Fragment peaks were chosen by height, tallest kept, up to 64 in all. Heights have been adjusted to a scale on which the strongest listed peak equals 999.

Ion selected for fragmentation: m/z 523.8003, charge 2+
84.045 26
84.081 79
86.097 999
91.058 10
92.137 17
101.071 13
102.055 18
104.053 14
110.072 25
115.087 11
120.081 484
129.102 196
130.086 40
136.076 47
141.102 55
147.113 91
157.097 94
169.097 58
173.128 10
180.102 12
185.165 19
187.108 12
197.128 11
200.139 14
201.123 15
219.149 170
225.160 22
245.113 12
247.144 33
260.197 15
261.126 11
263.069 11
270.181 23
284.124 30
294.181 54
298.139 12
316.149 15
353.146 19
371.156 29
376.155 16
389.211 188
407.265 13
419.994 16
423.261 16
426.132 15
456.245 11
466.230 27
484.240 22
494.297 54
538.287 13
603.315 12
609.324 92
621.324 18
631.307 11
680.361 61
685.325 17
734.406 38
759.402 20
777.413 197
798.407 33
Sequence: GVIPAN(deam)SIFK (99%)
Modifications: deamidation on N6
Molecular formula: C49H79N11O14
Calculated mass: 1045.5808 Da
Precursor mass error: +5.0 ppm
Peak identities: y1 +K at 147.11; y2 +F at 294.18; y3 +I at 407.27; y4 +S at 494.30; y5 +N(deam) at 609.32; y6 +A at 680.36; y7 +P at 777.41; y7^2 at 389.21; b2 +GV at 157.10; b3 +I at 270.18; y1-NH3 at 130.09; y7-H2O at 759.40; a2 at 129.10; int PA-CO at 141.10; int PA at 169.10; int SI-CO at 173.13; int SI at 201.12; int PAN(deam) at 284.12; int N(deam)SI-H2O at 298.14; int N(deam)SI at 316.15; int PAN(deam)S at 371.16; int PAN(deam)SI at 484.24; int PAN(deam)SIF at 631.31; K-NH3 immonium at 84.08; L/I immonium at 86.10; F immonium at 120.08

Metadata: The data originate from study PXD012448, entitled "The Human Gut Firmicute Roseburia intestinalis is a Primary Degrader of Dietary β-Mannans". The sample was sourced from Roseburia intestinalis L1-82. Protein cleavage by trypsin. Spectra from Q Exactive, fragmentation method HCD.